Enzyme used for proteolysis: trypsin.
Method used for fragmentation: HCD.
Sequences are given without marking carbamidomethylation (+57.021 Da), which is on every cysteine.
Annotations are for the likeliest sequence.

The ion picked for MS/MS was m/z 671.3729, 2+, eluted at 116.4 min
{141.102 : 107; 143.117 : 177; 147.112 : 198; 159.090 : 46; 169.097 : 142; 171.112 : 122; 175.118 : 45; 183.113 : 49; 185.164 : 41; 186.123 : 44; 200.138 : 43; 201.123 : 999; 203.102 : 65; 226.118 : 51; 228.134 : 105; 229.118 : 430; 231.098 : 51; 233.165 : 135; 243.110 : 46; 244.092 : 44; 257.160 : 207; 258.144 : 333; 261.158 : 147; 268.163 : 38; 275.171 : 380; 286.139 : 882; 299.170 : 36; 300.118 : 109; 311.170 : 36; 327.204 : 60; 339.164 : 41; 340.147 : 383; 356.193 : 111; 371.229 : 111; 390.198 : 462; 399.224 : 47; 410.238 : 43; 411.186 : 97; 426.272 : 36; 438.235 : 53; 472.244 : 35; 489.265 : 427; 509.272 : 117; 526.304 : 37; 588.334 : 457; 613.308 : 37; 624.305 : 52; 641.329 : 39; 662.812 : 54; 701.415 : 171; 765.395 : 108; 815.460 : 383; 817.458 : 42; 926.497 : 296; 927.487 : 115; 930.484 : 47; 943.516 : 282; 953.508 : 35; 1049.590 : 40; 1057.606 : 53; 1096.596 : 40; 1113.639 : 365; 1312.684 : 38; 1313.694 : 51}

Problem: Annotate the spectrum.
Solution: y1 (147.112), y2 (275.171), y3 (390.198), y4 (489.265), y5 (588.334), y6 (701.415), y7 (815.460), y8 (943.516), b2 (229.118), b3 (286.139), b4 (399.224), b6 (641.329), y2-H2O (257.160), y4-NH3 (472.244), y8-NH3 (926.497), y10-NH3 (1096.596), b5-H2O (509.272), a2 (201.123), a3 (258.144), a4 (371.229), LG-CO internal (143.117), LG internal (171.112), NI-CO internal (200.138), NI internal (228.134), QN internal (243.110), DQ internal (244.092), GLQ internal (299.170), NIV internal (327.204), LQN internal (356.193), NIVV internal (426.272)

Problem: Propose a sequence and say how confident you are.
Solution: DLGLQNIVVDQK
Conf.: high
Other candidates: n/a

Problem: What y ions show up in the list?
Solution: y1, y2, y3, y4, y5, y6, y7 and y8.